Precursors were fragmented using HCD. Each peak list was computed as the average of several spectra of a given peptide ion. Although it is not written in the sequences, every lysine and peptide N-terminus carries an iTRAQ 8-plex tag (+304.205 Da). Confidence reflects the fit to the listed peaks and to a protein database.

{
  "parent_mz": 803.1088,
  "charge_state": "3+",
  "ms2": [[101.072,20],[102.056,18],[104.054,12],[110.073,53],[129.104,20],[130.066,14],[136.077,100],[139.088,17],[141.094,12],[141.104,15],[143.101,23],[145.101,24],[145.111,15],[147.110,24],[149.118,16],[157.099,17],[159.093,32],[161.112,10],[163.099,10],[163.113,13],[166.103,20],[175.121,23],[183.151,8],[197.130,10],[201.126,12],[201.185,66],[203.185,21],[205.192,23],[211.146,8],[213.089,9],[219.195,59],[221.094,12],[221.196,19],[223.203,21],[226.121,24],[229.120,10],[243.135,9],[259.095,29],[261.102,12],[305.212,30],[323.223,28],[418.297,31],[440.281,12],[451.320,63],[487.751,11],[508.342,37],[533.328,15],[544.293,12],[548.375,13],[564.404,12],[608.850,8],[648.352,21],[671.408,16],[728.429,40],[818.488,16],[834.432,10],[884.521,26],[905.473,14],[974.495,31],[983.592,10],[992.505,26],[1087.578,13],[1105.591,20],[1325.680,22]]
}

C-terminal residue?
Lysine, i.e. K.

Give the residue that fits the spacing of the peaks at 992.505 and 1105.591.
The distance between the peaks is 113.086, which fits the residue mass of leucine or isoleucine (L/I), 113.084.

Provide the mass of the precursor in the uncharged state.
Computed: 2406.305 Da. Method: (m/z − 1.00728) × 3.

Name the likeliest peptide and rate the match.
IN[Deamidated]DWASIYGVVGVGYGK
Posterior probability: 0.99
Also possible: none

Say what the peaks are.
136.077 imm(Y)
159.093 imm(W)
305.212 cleaved tag
418.297 b1
451.320 y1
508.342 y2
533.328 b2
648.352 b3
671.408 y3
728.429 y4
834.432 b4
884.521 y6
905.473 b5
974.495 b6-H2O
983.592 y7
992.505 b6
1087.578 b7-H2O
1105.591 b7
1325.680 b9

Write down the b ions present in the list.
b1, b2, b3, b4, b5, b6, b7 and b9.